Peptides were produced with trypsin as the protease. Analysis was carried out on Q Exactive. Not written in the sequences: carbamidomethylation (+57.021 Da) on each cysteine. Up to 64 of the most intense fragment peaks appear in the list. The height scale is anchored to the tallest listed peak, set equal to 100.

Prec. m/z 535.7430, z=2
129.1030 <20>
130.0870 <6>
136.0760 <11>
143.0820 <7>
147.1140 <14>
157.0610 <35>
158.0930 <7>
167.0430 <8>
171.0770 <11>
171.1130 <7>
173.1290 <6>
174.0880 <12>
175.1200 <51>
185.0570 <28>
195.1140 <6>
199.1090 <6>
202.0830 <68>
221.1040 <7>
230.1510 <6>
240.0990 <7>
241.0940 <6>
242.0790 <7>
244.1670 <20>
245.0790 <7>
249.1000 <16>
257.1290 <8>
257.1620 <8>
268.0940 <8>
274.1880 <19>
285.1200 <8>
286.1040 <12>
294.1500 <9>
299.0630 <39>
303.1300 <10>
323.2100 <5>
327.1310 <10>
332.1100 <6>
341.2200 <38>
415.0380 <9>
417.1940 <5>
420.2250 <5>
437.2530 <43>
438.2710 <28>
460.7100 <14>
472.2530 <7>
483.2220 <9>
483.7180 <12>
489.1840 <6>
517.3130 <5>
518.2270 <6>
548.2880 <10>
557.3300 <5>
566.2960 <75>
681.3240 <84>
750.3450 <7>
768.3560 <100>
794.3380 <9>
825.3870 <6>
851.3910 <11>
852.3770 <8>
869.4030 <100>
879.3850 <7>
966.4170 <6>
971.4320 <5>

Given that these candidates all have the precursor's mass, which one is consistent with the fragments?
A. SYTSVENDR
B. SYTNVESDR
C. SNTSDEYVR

(C)

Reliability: high, 99%
Peak identities:
* 136.0760 = imm Y
* 158.0930 = y1-NH3
* 174.0880 = a2
* 175.1200 = y1
* 185.0570 = b2-NH3
* 202.0830 = b2
* 245.0790 = internal-DE
* 257.1620 = y2-NH3
* 274.1880 = y2
* 285.1200 = b3-H2O
* 286.1040 = b3-NH3
* 303.1300 = b3
* 332.1100 = internal-SDE
* 420.2250 = y3-NH3
* 437.2530 = y3
* 483.2220 = y8-H2O++
* 483.7180 = y8-NH3++
* 548.2880 = y4-H2O
* 566.2960 = y4
* 681.3240 = y5
* 750.3450 = y6-H2O
* 768.3560 = y6
* 851.3910 = y7-H2O
* 852.3770 = y7-NH3
* 869.4030 = y7
* 966.4170 = y8-NH3